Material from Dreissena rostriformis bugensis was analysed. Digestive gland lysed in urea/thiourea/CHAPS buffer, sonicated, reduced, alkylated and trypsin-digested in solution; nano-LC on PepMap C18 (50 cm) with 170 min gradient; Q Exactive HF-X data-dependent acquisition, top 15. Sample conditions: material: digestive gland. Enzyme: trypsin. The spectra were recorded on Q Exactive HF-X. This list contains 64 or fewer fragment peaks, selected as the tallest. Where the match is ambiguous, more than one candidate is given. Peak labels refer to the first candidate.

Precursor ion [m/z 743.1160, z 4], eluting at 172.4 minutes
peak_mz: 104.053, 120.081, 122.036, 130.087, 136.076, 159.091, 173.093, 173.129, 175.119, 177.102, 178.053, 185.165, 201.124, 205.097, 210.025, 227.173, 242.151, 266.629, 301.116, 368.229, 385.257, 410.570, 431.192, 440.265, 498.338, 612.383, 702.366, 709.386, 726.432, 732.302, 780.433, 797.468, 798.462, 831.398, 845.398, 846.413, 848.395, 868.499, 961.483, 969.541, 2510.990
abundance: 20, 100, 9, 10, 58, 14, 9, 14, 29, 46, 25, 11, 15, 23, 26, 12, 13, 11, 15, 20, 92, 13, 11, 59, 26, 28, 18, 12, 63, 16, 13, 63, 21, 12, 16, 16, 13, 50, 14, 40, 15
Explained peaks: [(175.119, "y1"), (385.257, "y3"), (498.338, "y4"), (612.383, "y5"), (726.432, "y6"), (797.468, "y7"), (868.499, "y8"), (969.541, "y9"), (205.097, "b2"), (961.483, "b9"), (368.229, "y3-NH3"), (780.433, "y7-NH3"), (732.302, "b7-NH3"), (845.398, "b8-NH3"), (177.102, "a2"), (173.093, "TA internal"), (301.116, "DNA internal"), (104.053, "immonium M"), (120.081, "immonium F"), (136.076, "immonium Y")]
Call: GFMDNALLVFTTDNGGPSYTAANNLPLR, probability 90%
Modified residues: none
From protein: Sulfatase N-terminal domain-containing protein (DPMN_016123, A0A9D4N937)
Observed mass: 2968.435 Da